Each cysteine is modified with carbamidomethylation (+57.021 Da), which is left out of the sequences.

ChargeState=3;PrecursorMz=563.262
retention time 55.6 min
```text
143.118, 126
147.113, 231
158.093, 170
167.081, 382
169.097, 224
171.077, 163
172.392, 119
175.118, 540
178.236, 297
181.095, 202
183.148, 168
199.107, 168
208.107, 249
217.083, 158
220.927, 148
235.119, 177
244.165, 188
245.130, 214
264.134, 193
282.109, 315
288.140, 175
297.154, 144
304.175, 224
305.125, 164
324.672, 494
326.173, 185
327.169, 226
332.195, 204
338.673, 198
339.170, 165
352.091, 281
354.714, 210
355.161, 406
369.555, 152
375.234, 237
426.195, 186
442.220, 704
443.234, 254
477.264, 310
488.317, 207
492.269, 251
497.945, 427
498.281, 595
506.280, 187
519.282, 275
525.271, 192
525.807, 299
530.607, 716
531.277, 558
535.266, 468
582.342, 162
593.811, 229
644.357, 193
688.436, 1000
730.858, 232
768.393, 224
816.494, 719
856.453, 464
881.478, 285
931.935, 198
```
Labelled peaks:
* 158.093 = y1-NH3
* 175.118 = y1
* 304.175 = b2
* 375.234 = y3
* 488.317 = y4
* 525.807 = y9++
* 530.607 = parent-H3PO4+++
* 688.436 = y6
* 816.494 = y7
Interpretation: RFS(ph)S(ph)PHQSLLSIR
Probability correct: 99%
Explained intensity: 24%; Cleavages seen: 7 of 12; From protein: Sodium channel protein type 2 subunit alpha (Scn2a, B1AWN6); Precursor neutral mass: 1686.764 Da; Order taken from the database: R1-F2, P5-H6, S8-L9, S11-I12

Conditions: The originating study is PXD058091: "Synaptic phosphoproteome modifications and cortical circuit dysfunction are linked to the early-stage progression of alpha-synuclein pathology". The sample was obtained from Mus musculus. Sample details: strain: C57; material: sensorimotor cortex homogenate; treatment: alpha-synuclein preformed fibrils; time: 3 months post-injection; extract: phosphopeptide enrichment (PolyMAC). enzyme=trypsin. MS instrument: Orbitrap Fusion Lumos | fragmentation: HCD.